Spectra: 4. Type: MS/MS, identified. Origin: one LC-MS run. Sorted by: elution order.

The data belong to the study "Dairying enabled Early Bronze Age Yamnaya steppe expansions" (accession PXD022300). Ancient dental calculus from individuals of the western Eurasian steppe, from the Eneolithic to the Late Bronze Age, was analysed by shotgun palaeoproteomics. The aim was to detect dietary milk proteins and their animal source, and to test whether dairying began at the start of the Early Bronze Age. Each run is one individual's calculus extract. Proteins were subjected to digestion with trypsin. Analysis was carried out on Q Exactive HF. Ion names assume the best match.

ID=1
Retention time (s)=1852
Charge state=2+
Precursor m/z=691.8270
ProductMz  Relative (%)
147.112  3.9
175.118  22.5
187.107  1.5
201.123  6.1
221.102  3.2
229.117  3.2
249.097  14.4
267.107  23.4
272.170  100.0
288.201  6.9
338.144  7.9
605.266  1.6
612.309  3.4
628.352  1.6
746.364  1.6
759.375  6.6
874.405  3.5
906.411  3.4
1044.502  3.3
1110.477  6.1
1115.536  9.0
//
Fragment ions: 175.118 (y1 +R); 272.170 (y2 +P); 612.309 (y5 +PQD); 759.375 (y6 +F); 874.405 (y7 +D); 1044.502 (y9 +GI); 1115.536 (y10 +A); 267.107 (b2 +EH); 338.144 (b3 +A); 1110.477 (b10); 249.097 (b2-H2O); 605.266 (b6-H2O); 201.123 (int. ID-CO); 229.117 (int. ID)
Candidate: EHAGIDFPQDPR selected as M+1, 99%
Modified residues: none; Molecular formula: C60H88N18O20

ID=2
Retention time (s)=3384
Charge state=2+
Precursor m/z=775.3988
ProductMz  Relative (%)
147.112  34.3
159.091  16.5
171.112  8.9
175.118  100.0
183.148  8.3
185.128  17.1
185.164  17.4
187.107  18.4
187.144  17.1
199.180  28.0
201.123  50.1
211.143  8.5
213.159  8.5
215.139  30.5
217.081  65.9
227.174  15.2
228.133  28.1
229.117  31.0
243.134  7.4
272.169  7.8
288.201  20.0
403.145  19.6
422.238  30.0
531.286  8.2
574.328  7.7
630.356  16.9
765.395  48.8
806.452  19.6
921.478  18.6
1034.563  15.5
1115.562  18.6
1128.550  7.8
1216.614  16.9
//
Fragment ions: 147.112 (y1 +K); 422.238 (y4 +FGA); 806.452 (y7 +IRN(+0.98)); 921.478 (y8 +D); 1034.563 (y9 +L); 574.328 (y10++ +L); 217.081 (b2 +SE); 403.145 (b4 +AD); 1128.550 (b10); 201.123 (y2-NH3)
Candidate: SEADLLDIRN(+0.98)FGAK, 99%
Modified residues: deamidation on N10; Molecular formula: C67H108N18O24

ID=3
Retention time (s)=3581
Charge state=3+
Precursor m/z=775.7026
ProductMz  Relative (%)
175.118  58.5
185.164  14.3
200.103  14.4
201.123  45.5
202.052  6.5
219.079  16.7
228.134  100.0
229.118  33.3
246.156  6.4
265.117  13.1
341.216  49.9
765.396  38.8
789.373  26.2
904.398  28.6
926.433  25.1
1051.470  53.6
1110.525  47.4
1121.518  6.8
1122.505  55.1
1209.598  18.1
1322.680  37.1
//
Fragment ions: 175.118 (y1 +R); 789.373 (y7); 904.398 (y8 +D); 1051.470 (y9 +F); 1122.505 (y10 +A); 219.079 (b2 +AM(+15.99)); 926.433 (b11); 200.103 (int. GAA); 228.134 (int. AVG)
Candidate: AM(+15.99)PASPGAAVGYIAFDNNEAVSR selected as M+1, 90%
Modified residues: oxidation on M2; Molecular formula: C100H154N28O34S

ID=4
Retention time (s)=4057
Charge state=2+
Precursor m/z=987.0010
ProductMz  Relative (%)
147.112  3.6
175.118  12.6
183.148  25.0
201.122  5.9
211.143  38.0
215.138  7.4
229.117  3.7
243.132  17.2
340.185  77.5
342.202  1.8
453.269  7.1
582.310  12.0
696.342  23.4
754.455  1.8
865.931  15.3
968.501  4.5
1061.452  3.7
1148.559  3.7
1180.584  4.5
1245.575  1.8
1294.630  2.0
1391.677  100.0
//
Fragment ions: 147.112 (y1 +K); 968.501 (y8); 1180.584 (y10 +PN(+0.98)); 1294.630 (y12 +GG); 1391.677 (y13 +P); 696.342 (y13++); 865.931 (y16++ +PLE); 243.132 (b2 +LE); 340.185 (b3 +P); 453.269 (b4 +L); 582.310 (b5 +E); 215.138 (a2); 183.148 (int. PL-CO); 211.143 (int. PL)
Candidate: LEPLEPGGPN(+0.98)FEFVDAIK, 90%
Modified residues: deamidation on N10; Molecular formula: C92H137N19O29